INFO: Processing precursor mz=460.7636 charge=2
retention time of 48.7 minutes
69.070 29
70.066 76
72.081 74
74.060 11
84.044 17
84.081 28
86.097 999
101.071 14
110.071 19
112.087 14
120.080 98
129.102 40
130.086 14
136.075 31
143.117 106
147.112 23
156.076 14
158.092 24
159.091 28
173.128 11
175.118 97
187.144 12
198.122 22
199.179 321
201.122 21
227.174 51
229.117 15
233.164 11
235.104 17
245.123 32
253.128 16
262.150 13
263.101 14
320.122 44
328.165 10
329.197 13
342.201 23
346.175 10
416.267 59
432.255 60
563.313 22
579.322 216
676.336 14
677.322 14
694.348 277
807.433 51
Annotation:
175.118	y1 +R
262.150	y2 +S
432.255	y4 +GL
579.322	y5 +F
694.348	y6 +D
807.433	y7 +I
227.174	b2 +II
342.201	b3 +D
158.092	y1-17
245.123	y2-17
676.336	y6-18
677.322	y6-17
199.179	a2
173.128	int LS-28
201.122	int LS
229.117	int ID
235.104	int DF-28
263.101	int DF
320.122	int DFG
86.097	imm(L/I)
112.087	imm(R-17)
120.080	imm(F)
Leading candidate: IIDFGLSR
Posterior probability: 99%
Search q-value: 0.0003; Protein match: Uncharacterized protein (PHATRDRAFT_25067, B7FR38); Organism: Phaeodactylum tricornutum; Residues whose order the peaks leave open: G5-L6

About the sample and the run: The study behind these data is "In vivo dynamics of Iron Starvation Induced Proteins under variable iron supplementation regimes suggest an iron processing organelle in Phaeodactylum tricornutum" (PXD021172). Source species: Phaeodactylum tricornutum. The sample: material: cells. The proteins were cleaved with trypsin. The instrument was Q Exactive Plus.